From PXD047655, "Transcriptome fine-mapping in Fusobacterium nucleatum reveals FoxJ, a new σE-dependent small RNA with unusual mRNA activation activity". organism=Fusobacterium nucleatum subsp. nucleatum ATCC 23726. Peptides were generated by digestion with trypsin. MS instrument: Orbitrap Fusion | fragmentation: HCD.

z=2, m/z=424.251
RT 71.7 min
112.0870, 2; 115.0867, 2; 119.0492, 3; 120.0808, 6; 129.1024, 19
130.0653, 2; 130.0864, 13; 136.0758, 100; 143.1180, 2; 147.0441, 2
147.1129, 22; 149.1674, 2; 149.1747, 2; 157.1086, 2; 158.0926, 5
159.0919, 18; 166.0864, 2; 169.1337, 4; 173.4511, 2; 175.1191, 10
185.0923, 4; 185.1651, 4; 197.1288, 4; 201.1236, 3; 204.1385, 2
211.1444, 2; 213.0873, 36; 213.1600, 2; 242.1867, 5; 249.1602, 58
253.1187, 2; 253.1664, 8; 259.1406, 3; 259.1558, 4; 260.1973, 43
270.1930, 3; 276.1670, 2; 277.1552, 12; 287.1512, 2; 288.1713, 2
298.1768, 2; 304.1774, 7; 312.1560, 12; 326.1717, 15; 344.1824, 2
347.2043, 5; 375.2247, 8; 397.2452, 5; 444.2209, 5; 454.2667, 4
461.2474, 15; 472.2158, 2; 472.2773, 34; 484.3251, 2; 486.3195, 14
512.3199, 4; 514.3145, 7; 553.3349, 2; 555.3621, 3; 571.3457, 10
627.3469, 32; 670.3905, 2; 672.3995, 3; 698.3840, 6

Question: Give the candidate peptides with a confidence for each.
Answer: {"YIVPDLK": "very strong, 99%"}

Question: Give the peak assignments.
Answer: y1+ = 147.1129, y2+ = 260.1973, y3+ = 375.2247, y4+ = 472.2773, y5+ = 571.3457, b2+ = 277.1552, y1-H2O+ = 129.1024, y1-NH3+ = 130.0864, y2-H2O+ = 242.1867, y4-H2O+ = 454.2667, y5-H2O+ = 553.3349, a2+ = 249.1602, internal VP-CO = 169.1337, internal PD-CO = 185.0923, internal IV-CO = 185.1651, internal VP = 197.1288, internal PD = 213.0873, internal IV = 213.1600, internal VPD = 312.1560, internal PDL = 326.1717, immonium Y = 136.0758

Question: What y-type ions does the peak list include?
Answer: y1, y2, y3, y4 and y5.

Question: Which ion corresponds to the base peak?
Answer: m/z 136.0758 is immonium Y: the immonium ion of tyrosine.

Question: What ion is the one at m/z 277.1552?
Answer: m/z 277.1552 is due to b2+, that is, the first 2 residues (YI), charge 1+.

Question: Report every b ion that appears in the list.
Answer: b2.